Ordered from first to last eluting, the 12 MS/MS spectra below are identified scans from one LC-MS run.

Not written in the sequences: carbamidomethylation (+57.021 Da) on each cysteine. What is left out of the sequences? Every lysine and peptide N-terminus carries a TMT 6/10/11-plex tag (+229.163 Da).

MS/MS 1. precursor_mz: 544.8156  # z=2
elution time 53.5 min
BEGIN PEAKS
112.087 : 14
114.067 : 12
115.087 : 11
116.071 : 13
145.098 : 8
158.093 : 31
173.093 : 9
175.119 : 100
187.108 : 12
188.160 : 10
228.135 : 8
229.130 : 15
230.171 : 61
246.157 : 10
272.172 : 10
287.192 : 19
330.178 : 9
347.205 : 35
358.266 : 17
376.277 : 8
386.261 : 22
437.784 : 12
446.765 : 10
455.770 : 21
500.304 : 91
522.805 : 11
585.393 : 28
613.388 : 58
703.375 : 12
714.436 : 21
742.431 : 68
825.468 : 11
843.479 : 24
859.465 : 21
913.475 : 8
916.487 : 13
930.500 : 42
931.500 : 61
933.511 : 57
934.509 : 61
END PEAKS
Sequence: GVNLETAR (secure, 99%)
PTMs: only the fixed ones
Molecular formula: C43[13C]4H82N13[15N]O15
Calculated monoisotopic mass: 1087.6189 Da
Mass error: -2.0 ppm
Bond coverage: 7 of 7
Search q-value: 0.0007
Matched peaks:
175.119,y1
246.157,y2
347.205,y3
703.375,y6
287.192,b1
386.261,b2
500.304,b3
613.388,b4
742.431,b5
843.479,b6
158.093,y1-NH3
229.130,y2-NH3
330.178,y3-NH3
825.468,b6-H2O
358.266,a2
585.393,a4
714.436,a5
145.098,internal TA-CO
173.093,internal TA
228.135,internal NL
112.087,imm(R-NH3)
230.171,whole tag

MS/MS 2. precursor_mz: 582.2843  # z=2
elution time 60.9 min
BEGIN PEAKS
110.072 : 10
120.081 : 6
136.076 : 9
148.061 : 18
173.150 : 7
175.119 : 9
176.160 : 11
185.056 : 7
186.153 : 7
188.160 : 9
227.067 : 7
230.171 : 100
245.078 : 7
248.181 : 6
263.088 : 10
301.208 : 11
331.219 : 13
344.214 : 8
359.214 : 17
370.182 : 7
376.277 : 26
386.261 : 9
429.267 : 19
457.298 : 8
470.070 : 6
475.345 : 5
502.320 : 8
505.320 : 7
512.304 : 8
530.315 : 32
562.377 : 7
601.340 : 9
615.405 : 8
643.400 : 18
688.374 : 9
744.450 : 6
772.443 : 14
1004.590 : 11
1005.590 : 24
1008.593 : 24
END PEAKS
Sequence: AQTLEEDE (secure, 99%)
PTMs: only the fixed ones
Molecular formula: C45[13C]4H79N10[15N]O21
Calculated monoisotopic mass: 1162.5557 Da
Mass error: -1.4 ppm
Bond coverage: 7 of 7
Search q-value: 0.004
Matched peaks:
148.061,y1
263.088,y2
301.208,b1
429.267,b2
530.315,b3
643.400,b4
772.443,b5
245.078,y2-H2O
512.304,b3-H2O
502.320,a3
615.405,a4
744.450,a5
230.171,whole tag

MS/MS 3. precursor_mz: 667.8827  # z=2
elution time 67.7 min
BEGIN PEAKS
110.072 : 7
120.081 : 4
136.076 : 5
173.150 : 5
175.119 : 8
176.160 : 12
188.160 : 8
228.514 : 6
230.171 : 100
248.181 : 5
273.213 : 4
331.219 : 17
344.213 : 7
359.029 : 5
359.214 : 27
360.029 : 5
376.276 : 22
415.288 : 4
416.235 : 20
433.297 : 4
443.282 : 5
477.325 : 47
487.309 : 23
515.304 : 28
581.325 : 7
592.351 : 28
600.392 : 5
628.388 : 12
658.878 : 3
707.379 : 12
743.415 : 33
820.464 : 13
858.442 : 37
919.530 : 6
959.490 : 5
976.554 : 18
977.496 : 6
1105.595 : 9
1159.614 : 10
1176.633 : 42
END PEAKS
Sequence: EGVLDDTK (secure, 99%)
PTMs: only the fixed ones
Molecular formula: C52[13C]8H101N11[15N]2O20
Calculated monoisotopic mass: 1333.7495 Da
Mass error: +1.0 ppm
Bond coverage: 7 of 7
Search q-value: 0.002
Matched peaks:
376.276,y1
477.325,y2
592.351,y3
707.379,y4
820.464,y5
919.530,y6
976.554,y7
359.214,b1
416.235,b2
515.304,b3
628.388,b4
743.415,b5
858.442,b6
959.490,b7
331.219,a1
487.309,a3
600.392,a4
658.878,precursor-H2O^2+
230.171,whole tag

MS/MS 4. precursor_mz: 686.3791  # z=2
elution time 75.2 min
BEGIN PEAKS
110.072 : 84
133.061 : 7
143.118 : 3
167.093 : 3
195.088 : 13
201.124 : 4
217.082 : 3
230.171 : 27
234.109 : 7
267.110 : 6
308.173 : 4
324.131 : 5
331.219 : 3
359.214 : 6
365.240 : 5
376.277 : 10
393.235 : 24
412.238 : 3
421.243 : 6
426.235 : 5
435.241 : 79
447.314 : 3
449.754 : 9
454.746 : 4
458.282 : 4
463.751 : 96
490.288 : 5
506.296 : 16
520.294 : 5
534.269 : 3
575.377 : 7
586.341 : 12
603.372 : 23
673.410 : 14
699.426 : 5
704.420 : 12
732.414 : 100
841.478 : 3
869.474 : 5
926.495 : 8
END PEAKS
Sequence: YPIEHGIVTN (secure, 99%)
PTMs: only the fixed ones
Molecular formula: C60[13C]4H99N14[15N]O18
Calculated monoisotopic mass: 1370.7397 Da
Mass error: +2.9 ppm
Bond coverage: 9 of 9
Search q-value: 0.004
Matched peaks:
133.061,y1
234.109,y2
393.235,b1
490.288,b2
603.372,b3
732.414,b4
869.474,b5
435.241,b5^2+
926.495,b6
463.751,b6^2+
520.294,b7^2+
217.082,y2-NH3
426.235,b5-H2O^2+
454.746,b6-H2O^2+
365.240,a1
575.377,a3
704.420,a4
841.478,a5
167.093,internal HG-CO
195.088,internal HG
201.124,internal VT
267.110,internal EH
308.173,internal HGI
324.131,internal EHG
534.269,internal PIEHG
110.072,imm(H)
230.171,whole tag

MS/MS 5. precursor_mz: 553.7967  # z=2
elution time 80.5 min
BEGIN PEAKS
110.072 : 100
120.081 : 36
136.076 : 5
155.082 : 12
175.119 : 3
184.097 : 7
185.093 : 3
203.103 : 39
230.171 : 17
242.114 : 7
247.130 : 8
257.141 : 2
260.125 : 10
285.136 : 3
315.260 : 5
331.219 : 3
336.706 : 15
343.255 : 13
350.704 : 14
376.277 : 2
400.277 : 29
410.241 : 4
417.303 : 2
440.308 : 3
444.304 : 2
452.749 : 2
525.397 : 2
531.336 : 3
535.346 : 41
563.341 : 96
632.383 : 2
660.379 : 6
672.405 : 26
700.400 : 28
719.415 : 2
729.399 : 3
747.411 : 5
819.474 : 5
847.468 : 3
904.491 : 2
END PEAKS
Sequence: LGYHFGPS (secure, 98%)
PTMs: only the fixed ones
Molecular formula: C50[13C]4H76N11[15N]O13
Calculated monoisotopic mass: 1105.5759 Da
Mass error: +2.6 ppm
Bond coverage: 6 of 7
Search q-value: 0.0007
Matched peaks:
203.103,y2
260.125,y3
343.255,b1
400.277,b2
563.341,b3
700.400,b4
350.704,b4^2+
847.468,b5
904.491,b6
452.749,b6^2+
185.093,y2-H2O
242.114,y3-H2O
315.260,a1
535.346,a3
672.405,a4
819.474,a5
155.082,internal GP
257.141,internal HF-CO
285.136,internal HF
110.072,imm(H)
120.081,imm(F)
136.076,imm(Y)
230.171,whole tag

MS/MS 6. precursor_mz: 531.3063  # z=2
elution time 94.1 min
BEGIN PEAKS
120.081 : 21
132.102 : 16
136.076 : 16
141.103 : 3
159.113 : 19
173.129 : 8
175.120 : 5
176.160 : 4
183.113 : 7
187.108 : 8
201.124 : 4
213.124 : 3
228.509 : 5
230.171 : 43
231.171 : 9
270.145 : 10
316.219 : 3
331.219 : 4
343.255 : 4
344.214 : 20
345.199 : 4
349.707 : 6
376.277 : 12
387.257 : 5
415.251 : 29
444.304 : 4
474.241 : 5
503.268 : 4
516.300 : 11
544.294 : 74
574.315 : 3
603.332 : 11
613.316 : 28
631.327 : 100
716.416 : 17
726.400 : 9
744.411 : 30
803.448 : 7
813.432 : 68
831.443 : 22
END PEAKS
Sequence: NAESLSVL (secure, 99%)
PTMs: only the fixed ones
Molecular formula: C43[13C]4H81N10[15N]O16
Calculated monoisotopic mass: 1060.5967 Da
Mass error: +1.2 ppm
Bond coverage: 7 of 7
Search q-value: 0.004
Matched peaks:
132.102,y1
231.171,y2
344.214,b1
415.251,b2
544.294,b3
631.327,b4
744.411,b5
831.443,b6
613.316,b4-H2O
726.400,b5-H2O
813.432,b6-H2O
316.219,a1
387.257,a2
516.300,a3
603.332,a4
716.416,a5
803.448,a6
159.113,internal SV-CO
173.129,internal SL-CO
183.113,internal SL-H2O
187.108,internal SV
201.124,internal SL
230.171,whole tag

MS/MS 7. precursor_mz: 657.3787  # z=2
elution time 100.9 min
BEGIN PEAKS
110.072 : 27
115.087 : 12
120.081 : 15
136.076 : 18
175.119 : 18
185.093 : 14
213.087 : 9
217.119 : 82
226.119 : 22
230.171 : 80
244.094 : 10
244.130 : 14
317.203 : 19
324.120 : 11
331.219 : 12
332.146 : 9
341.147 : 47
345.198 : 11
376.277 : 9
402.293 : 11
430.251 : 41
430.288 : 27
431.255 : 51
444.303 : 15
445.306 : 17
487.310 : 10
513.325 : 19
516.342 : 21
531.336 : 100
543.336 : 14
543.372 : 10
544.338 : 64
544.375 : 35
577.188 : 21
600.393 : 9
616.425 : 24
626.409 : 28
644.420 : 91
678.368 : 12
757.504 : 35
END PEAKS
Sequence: SITIIPQDPT (secure, 99%)
PTMs: only the fixed ones
Molecular formula: C56[13C]4H101N12[15N]O19
Calculated monoisotopic mass: 1312.7441 Da
Mass error: -1.0 ppm
Bond coverage: 7 of 9
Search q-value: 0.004
Matched peaks:
217.119,y2
332.146,y3
317.203,b1
430.288,b2
531.336,b3
644.420,b4
757.504,b5
513.325,b3-H2O
626.409,b4-H2O
402.293,a2
616.425,a4
341.147,internal PQD
230.171,whole tag

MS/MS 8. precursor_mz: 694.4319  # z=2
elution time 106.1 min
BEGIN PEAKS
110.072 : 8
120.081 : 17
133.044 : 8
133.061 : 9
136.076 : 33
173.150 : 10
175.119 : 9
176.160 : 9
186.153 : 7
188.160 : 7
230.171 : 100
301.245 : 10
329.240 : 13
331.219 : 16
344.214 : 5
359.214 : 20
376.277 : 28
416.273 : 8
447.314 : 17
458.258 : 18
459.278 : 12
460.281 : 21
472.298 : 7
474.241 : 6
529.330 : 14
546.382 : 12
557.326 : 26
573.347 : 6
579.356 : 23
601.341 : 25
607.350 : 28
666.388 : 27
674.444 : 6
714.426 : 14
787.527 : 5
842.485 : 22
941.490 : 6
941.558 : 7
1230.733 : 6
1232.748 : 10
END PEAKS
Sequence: ELELQVAK (secure, 99%)
PTMs: only the fixed ones
Molecular formula: C57[13C]8H112N12[15N]2O18
Calculated monoisotopic mass: 1386.8488 Da
Mass error: +0.3 ppm
Bond coverage: 7 of 7
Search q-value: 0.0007
Matched peaks:
376.277,y1
447.314,y2
546.382,y3
674.444,y4
787.527,y5
359.214,b1
472.298,b2
601.341,b3
714.426,b4
842.485,b5
941.558,b6
331.219,a1
573.347,a3
230.171,whole tag

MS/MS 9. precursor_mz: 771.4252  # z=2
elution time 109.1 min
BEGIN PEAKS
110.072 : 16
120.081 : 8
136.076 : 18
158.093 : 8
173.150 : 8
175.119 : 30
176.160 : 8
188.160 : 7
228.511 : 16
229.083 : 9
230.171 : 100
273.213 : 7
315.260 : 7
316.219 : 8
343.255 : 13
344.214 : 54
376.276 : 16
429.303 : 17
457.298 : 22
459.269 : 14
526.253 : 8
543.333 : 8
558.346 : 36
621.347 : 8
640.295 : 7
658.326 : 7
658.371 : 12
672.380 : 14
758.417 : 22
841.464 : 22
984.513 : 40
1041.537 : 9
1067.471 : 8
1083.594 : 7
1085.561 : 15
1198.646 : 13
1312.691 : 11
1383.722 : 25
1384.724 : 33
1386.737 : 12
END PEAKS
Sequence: NITPEGLENIGR (secure, 99%)
PTMs: only the fixed ones
Molecular formula: C63[13C]4H113N18[15N]O22
Calculated monoisotopic mass: 1540.8412 Da
Mass error: -3.5 ppm
Bond coverage: 7 of 11
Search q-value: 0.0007
Matched peaks:
175.119,y1
459.269,y4
758.417,y7
984.513,y9
1085.561,y10
1198.646,y11
344.214,b1
457.298,b2
558.346,b3
841.464,b6
1083.594,b8
158.093,y1-NH3
316.219,a1
429.303,a2
526.253,internal PEGLE
640.295,internal PEGLEN
230.171,whole tag

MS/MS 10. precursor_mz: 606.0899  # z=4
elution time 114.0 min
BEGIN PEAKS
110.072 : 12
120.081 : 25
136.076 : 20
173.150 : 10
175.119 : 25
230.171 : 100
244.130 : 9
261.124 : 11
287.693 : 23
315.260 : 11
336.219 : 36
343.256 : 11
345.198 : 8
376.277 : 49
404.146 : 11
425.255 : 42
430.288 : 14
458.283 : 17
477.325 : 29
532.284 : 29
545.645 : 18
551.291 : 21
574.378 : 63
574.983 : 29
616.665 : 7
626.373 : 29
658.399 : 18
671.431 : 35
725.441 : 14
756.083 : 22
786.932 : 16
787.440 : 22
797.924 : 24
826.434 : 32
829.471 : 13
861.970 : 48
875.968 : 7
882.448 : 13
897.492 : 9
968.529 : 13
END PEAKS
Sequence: ISVEEPSKEDGVPPTK, carrying a sodium ion in place of a proton (+21.982 Da) at an undetermined site (probable, 90%)
Matched peaks:
376.277,y1
477.325,y2
574.378,y3
287.693,y3^2+
671.431,y4
336.219,y4^2+
545.645,y11^3+
343.256,b1
430.288,b2
658.399,b4
787.440,b5
797.924,b10^2+
826.434,b11^2+
875.968,b12^2+
315.260,a1
230.171,whole tag

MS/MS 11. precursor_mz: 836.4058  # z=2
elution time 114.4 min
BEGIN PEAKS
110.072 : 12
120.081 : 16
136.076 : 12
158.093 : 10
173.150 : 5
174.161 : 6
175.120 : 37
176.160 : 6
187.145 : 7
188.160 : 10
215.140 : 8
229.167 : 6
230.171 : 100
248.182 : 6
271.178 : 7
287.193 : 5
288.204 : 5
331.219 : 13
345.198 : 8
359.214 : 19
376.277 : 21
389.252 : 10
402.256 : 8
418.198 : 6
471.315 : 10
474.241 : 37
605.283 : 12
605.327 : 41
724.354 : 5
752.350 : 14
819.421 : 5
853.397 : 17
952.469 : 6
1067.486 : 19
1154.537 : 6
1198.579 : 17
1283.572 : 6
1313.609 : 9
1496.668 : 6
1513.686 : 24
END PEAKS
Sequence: EDMFTVDSETLR (secure, 99%)
PTMs: only the fixed ones
Molecular formula: C68[13C]4H115N16[15N]O26S
Calculated monoisotopic mass: 1670.8024 Da
Mass error: -3.2 ppm
Bond coverage: 11 of 11
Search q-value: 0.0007
Matched peaks:
175.120,y1
288.204,y2
389.252,y3
605.327,y5
819.421,y7
1198.579,y10
1313.609,y11
359.214,b1
474.241,b2
605.283,b3
752.350,b4
853.397,b5
952.469,b6
1067.486,b7
1154.537,b8
1283.572,b9
158.093,y1-NH3
271.178,y2-NH3
331.219,a1
724.354,a4
187.145,internal TL-CO
215.140,internal TL
120.081,imm(F)
230.171,whole tag

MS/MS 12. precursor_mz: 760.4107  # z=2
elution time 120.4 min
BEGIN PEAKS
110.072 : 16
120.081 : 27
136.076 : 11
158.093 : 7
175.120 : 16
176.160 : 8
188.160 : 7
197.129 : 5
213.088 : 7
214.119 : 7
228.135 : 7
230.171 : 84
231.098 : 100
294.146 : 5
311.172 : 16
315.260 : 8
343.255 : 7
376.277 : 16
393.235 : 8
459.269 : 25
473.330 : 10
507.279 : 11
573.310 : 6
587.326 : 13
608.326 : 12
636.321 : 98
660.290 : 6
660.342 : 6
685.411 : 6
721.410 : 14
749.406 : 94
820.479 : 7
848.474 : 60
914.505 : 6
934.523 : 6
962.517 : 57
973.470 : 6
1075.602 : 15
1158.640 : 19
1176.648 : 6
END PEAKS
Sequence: YNEIVNLTLPD (secure, 99%)
PTMs: only the fixed ones
Molecular formula: C66[13C]4H111N14[15N]O22
Calculated monoisotopic mass: 1518.8133 Da
Mass error: -4.2 ppm
Bond coverage: 9 of 10
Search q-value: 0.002
Matched peaks:
231.098,y2
393.235,b1
507.279,b2
636.321,b3
749.406,b4
848.474,b5
962.517,b6
1075.602,b7
1176.648,b8
213.088,y2-H2O
1158.640,b8-H2O
608.326,a3
721.410,a4
820.479,a5
934.523,a6
214.119,internal VN
228.135,internal NL
136.076,imm(Y)
230.171,whole tag

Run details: The sample was sourced from Saccharomyces cerevisiae. Nuclei isolated with a kit, bead-beaten in urea buffer, reduced, alkylated, methanol/chloroform precipitated, trypsin digested, C18 desalted, TMT labelled and pooled; nano C18 LC, 2 h gradient, Q Exactive HF-X, HCD MS2. Conditions of this sample: strain: BY4743 (diploid); material: isolated nuclei. Proteins were cut into peptides with trypsin.